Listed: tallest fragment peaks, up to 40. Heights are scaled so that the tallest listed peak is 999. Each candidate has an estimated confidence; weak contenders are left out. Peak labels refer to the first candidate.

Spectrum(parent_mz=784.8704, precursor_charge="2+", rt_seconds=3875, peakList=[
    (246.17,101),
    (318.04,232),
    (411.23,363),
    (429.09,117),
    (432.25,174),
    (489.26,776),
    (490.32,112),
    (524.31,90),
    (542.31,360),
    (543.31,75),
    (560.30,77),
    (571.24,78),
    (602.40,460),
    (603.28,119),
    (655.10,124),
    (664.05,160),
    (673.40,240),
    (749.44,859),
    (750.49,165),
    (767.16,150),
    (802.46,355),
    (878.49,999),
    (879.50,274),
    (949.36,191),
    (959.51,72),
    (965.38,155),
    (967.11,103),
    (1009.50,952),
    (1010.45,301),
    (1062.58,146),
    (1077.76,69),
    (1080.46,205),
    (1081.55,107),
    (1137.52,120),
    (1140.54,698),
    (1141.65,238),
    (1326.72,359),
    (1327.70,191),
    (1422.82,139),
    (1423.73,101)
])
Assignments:
m/z 246.17: y2 +VK
m/z 432.25: y4 +GE
m/z 489.26: y5 +G
m/z 602.40: y6 +L
m/z 749.44: y7 +F
m/z 878.49: y8 +E
m/z 1009.50: y9 +M
m/z 1140.54: y10 +M
m/z 571.24: y10^2
m/z 1326.72: y12 +GE
m/z 664.05: y12^2
m/z 429.09: b4
m/z 560.30: b5 +M
m/z 1080.46: b9
m/z 1137.52: b10 +G
m/z 411.23: b4-H2O
m/z 542.31: b5-H2O
m/z 673.40: b6-H2O
m/z 949.36: b8-H2O
m/z 1062.58: b9-H2O
m/z 1422.82: b13 or y13-NH3
m/z 490.32: y5 13C
m/z 543.31: b5-H2O 13C
m/z 603.28: y6 13C
m/z 750.49: y7 13C
m/z 879.50: y8 13C
m/z 1010.45: y9 13C
m/z 1081.55: b9 13C
m/z 1141.65: y10 13C
m/z 1327.70: y12 13C
Candidates: {"EIGEMMEFLGGEVK": "99%"}
PTMs: none; Organism: Trypanosoma brucei; Order not shown by the fragments: E1-I2, G3-E4, G11-E12, V13-K14

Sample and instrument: The sample was sourced from Trypanosoma brucei brucei TREU927. Affinity-purified small subunit assembly intermediate of the Trypanosoma brucei mitochondrial ribosome was analysed by LC-MS/MS to inventory mitoribosomal proteins and maturation factors. The inventory supported a cryo-EM structure. No comparison groups are designed. Reduction (TCEP), alkylation (iodoacetamide), Lys-C and trypsin digestion, Sep-Pak tC18 cleanup; LC-MS/MS on LTQ Orbitrap Elite, 120,000 resolution MS1, ion trap fragmentation. Sample details: strain: TREU927; material: affinity-purified mitoribosomal small subunit assembly intermediate. Enzyme used for proteolysis: trypsin. Note that the instrument was LTQ Orbitrap Elite. Fragment masses are of low resolution, good to about 0.5 m/z.